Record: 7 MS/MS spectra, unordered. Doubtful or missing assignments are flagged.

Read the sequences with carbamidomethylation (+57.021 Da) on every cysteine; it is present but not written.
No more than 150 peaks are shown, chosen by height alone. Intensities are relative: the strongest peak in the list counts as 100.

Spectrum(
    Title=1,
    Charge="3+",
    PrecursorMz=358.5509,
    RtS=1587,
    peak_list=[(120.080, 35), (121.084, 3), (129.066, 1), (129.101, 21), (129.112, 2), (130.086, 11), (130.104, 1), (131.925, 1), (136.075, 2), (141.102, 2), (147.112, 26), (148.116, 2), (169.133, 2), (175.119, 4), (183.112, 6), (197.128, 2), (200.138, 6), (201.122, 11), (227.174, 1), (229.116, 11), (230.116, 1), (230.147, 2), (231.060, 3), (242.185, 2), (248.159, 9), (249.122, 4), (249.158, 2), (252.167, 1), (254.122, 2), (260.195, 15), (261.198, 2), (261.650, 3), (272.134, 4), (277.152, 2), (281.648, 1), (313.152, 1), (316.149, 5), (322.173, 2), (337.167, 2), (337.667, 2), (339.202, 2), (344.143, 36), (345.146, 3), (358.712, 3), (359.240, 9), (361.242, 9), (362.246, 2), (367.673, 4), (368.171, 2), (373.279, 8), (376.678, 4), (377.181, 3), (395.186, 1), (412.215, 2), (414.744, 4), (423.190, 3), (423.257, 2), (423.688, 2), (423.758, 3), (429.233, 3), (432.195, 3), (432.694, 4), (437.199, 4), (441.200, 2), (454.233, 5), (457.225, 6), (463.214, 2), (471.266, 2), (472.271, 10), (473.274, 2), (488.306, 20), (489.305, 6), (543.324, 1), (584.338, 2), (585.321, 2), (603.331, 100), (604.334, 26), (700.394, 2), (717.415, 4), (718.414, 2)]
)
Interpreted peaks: no assignments
Suggested sequence: unidentified

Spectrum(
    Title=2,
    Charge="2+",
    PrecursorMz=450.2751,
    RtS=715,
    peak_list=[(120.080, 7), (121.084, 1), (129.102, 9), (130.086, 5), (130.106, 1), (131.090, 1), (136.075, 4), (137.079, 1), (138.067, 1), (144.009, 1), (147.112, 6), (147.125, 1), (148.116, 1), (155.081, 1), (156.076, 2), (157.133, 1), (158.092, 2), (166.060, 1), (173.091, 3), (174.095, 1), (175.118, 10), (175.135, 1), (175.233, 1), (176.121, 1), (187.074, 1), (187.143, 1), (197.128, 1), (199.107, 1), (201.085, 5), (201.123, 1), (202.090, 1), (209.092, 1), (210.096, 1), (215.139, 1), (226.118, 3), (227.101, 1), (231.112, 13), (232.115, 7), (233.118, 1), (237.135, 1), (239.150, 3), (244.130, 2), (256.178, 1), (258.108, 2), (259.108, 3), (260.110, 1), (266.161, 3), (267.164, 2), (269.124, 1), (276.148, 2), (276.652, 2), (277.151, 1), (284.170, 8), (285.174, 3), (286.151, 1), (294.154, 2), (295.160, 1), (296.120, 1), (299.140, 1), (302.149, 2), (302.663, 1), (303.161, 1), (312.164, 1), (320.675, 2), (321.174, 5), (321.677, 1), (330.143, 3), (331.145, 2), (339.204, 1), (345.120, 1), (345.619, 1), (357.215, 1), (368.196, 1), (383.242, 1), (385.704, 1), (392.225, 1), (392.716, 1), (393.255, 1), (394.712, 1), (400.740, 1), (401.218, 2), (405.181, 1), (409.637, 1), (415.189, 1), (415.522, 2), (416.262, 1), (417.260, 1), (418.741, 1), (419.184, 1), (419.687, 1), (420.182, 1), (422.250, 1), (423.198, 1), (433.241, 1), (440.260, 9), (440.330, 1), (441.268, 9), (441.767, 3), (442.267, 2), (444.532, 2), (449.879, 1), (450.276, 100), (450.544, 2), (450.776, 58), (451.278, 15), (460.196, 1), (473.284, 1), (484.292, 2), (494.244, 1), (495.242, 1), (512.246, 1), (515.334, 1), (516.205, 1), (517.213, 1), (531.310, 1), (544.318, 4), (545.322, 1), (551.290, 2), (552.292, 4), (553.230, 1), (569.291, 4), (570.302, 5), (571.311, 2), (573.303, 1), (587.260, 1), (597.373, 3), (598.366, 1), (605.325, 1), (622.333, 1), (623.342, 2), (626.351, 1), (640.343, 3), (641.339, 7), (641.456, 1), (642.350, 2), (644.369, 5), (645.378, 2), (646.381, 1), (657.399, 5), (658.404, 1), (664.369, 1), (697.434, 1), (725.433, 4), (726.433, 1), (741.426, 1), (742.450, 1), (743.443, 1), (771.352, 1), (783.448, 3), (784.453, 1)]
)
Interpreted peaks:
m/z 175.118: y1
m/z 416.262: y3
m/z 515.334: y4
m/z 644.369: y5
m/z 400.740: y6^2+
m/z 256.178: b2
m/z 484.292: b4
m/z 597.373: b5
m/z 725.433: b6
m/z 158.092: y1-NH3
m/z 286.151: y2-NH3
m/z 626.351: y5-H2O
m/z 783.448: y6-NH3
m/z 392.225: y6-NH3^2+
m/z 239.150: b2-NH3
m/z 368.196: b3-NH3
m/z 697.434: a6
m/z 441.268: prec-H2O^2+
m/z 450.276: prec^2+
m/z 176.121: y1 iso1
m/z 441.767: prec-H2O^2+ iso1
m/z 442.267: prec-H2O^2+ iso2
m/z 450.776: prec^2+ iso1
m/z 451.278: prec^2+ iso2
m/z 645.378: y5 iso1
m/z 646.381: y5 iso2
m/z 726.433: b6 iso1
m/z 784.453: y6-NH3 iso1
Suggested sequence: VREVLQR
ID confidence: high
Not ruled out: nothing close
PTMs: none | Mass error: +0.9 ppm | Bonds covered: 6 of 6 | Organism: Caenorhabditis elegans

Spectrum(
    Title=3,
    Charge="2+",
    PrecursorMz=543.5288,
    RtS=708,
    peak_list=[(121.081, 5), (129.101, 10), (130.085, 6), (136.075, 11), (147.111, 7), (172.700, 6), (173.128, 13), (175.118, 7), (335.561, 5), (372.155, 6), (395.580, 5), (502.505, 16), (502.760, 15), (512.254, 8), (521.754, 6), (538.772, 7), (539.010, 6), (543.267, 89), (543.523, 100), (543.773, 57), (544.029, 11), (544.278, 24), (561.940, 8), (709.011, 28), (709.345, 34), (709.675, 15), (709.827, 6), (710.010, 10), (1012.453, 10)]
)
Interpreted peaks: no assignments
Suggested sequence: unidentified

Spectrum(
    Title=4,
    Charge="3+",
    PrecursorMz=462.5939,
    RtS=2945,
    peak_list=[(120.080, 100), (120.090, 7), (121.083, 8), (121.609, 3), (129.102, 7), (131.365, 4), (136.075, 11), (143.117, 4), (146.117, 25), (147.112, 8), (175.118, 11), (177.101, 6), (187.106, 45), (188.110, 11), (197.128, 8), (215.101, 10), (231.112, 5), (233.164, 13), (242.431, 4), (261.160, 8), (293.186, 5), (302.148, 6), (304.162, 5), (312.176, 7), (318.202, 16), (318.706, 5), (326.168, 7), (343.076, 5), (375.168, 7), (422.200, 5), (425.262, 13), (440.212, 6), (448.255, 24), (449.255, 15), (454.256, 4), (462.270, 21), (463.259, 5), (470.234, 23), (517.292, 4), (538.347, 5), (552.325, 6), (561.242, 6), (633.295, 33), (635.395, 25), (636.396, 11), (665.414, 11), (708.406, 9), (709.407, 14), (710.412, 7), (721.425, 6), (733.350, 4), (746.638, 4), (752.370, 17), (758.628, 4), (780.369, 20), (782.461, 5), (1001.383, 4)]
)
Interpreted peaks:
m/z 175.118: y1
m/z 312.176: y2
m/z 425.262: y3
m/z 538.347: y4
m/z 635.395: y5
m/z 318.202: y5^2+
m/z 782.461: y6
m/z 261.160: y4-NH3^2+
m/z 440.212: b4-NH3
m/z 120.080: imm(F)
m/z 121.083: imm(F) iso1
m/z 318.706: y5^2+ iso1
m/z 636.396: y5 iso1
Suggested sequence: QLNTFFPIIHR
ID confidence: high
Not ruled out: nothing close
PTMs: none | Mass error: -1.2 ppm | Bonds covered: 6 of 10 | Organism: Caenorhabditis elegans

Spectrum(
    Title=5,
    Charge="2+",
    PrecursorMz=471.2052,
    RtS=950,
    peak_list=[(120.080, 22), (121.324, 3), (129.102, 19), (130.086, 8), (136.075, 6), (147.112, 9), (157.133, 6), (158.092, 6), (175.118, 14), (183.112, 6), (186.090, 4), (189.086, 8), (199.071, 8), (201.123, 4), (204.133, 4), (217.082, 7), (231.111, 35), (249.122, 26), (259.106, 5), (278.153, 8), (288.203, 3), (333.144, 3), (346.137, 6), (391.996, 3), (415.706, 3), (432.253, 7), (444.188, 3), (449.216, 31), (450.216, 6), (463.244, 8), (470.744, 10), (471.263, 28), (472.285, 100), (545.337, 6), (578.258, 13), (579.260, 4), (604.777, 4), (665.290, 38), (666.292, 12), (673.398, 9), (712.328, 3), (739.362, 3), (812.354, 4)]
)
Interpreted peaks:
m/z 147.112: y1
m/z 278.153: y2
m/z 449.216: y4
m/z 578.258: y5
m/z 665.290: y6
m/z 812.354: y7
m/z 129.102: y1-H2O
m/z 130.086: y1-NH3
m/z 259.106: b2-H2O
m/z 346.137: b3-H2O
m/z 249.122: a2
m/z 189.086: int(SE-CO)
m/z 199.071: int(SE-H2O)
m/z 217.082: int(SE)
m/z 120.080: imm(F)
m/z 450.216: y4 iso1
m/z 579.260: y5 iso1
m/z 666.292: y6 iso1
Suggested sequence: EFSEGNMK
ID confidence: very high
Not ruled out: nothing close
PTMs: none | Mass error: -0.2 ppm | Bonds covered: 6 of 7 | Organism: Caenorhabditis elegans

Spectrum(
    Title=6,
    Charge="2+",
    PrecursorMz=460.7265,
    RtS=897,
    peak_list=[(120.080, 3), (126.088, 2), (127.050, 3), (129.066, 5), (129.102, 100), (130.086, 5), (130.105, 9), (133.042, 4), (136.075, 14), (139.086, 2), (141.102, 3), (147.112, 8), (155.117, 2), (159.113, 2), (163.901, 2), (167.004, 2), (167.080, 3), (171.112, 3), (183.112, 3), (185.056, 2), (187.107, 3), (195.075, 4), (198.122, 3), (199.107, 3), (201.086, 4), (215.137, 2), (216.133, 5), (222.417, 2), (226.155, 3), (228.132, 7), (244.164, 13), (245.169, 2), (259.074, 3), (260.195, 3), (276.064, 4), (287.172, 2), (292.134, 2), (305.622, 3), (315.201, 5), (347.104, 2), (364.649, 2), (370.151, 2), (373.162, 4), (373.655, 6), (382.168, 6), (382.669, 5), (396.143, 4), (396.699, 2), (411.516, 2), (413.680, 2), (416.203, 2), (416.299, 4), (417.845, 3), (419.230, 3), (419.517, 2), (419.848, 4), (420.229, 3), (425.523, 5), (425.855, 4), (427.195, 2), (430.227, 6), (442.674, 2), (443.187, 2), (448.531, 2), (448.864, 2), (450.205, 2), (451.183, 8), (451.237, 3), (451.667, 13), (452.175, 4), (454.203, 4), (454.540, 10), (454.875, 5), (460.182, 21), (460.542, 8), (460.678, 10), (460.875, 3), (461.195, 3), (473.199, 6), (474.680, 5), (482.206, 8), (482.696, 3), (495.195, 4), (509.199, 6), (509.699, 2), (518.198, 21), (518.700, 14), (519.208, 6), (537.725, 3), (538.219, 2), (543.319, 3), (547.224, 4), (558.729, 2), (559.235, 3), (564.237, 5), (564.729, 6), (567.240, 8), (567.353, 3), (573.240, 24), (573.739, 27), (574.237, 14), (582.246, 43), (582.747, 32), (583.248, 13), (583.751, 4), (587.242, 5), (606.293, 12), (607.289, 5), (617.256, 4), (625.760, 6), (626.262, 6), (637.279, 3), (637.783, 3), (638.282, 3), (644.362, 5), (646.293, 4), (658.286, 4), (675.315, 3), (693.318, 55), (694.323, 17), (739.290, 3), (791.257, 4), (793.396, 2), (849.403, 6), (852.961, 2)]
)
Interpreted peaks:
m/z 147.112: y1
m/z 260.195: y2
m/z 420.229: y3
m/z 606.293: y5
m/z 693.318: y6
m/z 396.699: y7^2+
m/z 849.403: y8
m/z 129.066: b2
m/z 228.132: b3
m/z 129.102: y1-H2O
m/z 130.086: y1-NH3
m/z 675.315: y6-H2O
m/z 416.203: y8-H2O^2+
m/z 133.042: imm(C(cam))
m/z 130.105: y1-H2O iso1
m/z 694.323: y6 iso1
Suggested sequence: AGVSGECLK
ID confidence: high
Not ruled out: nothing close
PTMs: only the fixed ones | Mass error: -5.3 ppm | Bonds covered: 7 of 8 | Organism: Caenorhabditis elegans

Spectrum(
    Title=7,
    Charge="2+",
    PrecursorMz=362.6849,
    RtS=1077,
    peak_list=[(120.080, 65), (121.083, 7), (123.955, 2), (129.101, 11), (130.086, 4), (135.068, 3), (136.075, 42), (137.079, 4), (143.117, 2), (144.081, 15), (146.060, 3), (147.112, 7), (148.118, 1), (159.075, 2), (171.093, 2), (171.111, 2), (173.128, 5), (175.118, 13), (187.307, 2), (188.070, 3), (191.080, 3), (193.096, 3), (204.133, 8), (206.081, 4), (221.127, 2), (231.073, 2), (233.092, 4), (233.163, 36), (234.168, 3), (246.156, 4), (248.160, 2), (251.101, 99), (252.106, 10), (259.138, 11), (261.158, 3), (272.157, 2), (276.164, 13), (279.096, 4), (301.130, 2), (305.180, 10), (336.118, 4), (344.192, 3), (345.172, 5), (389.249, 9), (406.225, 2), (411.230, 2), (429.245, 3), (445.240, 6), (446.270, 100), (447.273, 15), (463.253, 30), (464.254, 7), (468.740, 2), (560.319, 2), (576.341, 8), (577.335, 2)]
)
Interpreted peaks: no assignments
Suggested sequence: not identified

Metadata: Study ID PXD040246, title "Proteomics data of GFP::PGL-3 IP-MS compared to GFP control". Organism of origin: Caenorhabditis elegans. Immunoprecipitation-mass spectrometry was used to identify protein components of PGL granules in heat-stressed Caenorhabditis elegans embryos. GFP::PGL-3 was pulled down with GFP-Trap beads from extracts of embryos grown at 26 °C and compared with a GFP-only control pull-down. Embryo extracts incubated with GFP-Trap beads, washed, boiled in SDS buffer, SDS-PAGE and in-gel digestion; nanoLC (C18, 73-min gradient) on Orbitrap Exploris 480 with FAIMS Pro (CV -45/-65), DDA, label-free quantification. Sample details: material: embryos; treatment: heat stress (26 °C); extract: GFP-Trap immunoprecipitation. Digestion was done with trypsin. Fragmentation: HCD; instrument: Orbitrap Exploris 480.